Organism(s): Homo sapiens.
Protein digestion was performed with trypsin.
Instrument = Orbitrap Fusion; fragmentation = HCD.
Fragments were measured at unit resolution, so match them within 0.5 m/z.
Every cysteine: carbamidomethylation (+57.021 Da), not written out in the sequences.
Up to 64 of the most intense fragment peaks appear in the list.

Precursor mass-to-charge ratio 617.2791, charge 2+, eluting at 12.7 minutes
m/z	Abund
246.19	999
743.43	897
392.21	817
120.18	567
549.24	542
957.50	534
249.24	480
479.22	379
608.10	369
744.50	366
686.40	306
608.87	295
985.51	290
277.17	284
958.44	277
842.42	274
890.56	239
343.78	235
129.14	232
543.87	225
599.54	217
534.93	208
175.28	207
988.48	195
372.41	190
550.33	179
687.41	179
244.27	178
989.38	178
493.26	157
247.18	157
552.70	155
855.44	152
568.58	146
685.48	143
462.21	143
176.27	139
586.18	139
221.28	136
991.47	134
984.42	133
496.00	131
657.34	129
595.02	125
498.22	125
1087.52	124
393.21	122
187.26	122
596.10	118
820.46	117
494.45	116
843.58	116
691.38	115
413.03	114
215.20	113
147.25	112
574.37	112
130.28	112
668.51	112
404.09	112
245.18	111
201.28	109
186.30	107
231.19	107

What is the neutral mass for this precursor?
1232.544 Da, found by subtracting 1.00728 from the m/z and multiplying the difference by 2.

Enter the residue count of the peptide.
A total of 11 residues.

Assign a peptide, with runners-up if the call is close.
  FEDVGHSTDAR	99%

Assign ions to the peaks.
y1+ at 175.28, y2+ at 246.19, a2+ at 249.24, b2+ at 277.17, y7++ at 372.41, b3+ at 392.21, b3+ isotope at 393.21, y4+ at 462.21, y9++ at 479.22, y10++ at 543.87, y5+ at 549.24, y5+ isotope at 550.33, prec-H2O++ at 608.10, a6+ at 657.34, b6+ at 685.48, y6+ at 686.40, y6+ isotope at 687.41, y7+ at 743.43, y7+ isotope at 744.50, y8+ at 842.42, y8+ isotope at 843.58, b8-H2O+ at 855.44, y9+ at 957.50, y9+ isotope at 958.44, b9+ at 988.48

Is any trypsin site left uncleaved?
Count: 0.